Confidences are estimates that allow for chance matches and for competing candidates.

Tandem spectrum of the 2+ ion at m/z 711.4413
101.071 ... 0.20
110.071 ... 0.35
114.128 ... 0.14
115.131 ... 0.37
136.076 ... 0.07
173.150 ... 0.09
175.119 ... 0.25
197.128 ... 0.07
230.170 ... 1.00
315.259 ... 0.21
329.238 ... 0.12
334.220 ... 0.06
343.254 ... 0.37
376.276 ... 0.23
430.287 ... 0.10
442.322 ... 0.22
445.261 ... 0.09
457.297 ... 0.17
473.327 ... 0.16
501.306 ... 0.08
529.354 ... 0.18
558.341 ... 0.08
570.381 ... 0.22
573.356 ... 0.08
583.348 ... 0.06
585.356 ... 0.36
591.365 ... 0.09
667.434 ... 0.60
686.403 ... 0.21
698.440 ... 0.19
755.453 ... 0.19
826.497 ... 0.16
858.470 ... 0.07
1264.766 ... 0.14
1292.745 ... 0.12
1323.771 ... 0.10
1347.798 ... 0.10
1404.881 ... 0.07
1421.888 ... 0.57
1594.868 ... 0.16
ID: (+229.16)-LVSPEPPPK(+229.16), very high, 99%
Modified residues: a TMT 6/10/11-plex tag on the N-terminus and a TMT 6/10/11-plex tag on K9; Molecular formula: C61[13C]8H114N12[15N]2O17; Theoretical neutral mass: 1420.8695 Da; Explained intensity: 42%; Backbone bonds with an ion: 7 of 8; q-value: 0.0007; Species: Homo sapiens; Precursor neutral mass: 1420.868 Da; Residues the ladder does not order: P4-E5
Ions assigned: {"230.170": "whole tag", "315.259": "a1", "334.220": "y4++", "343.254": "b1", "376.276": "y1", "442.322": "b2", "473.327": "y2", "529.354": "b3", "570.381": "y3", "667.434": "y4", "755.453": "b5"}

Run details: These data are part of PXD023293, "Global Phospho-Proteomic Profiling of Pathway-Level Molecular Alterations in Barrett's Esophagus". Sample source (organism): Homo sapiens. Experimental condition: material: esophageal biopsy; multiplexed: Barrett's esophagus, paired adjacent normal and non-Barrett's control biopsies. Protein digestion was performed with trypsin. Measured on Q Exactive HF-X. The peak lists were processed by MaxQuant, which moves fragments of known charge to their 1+ m/z.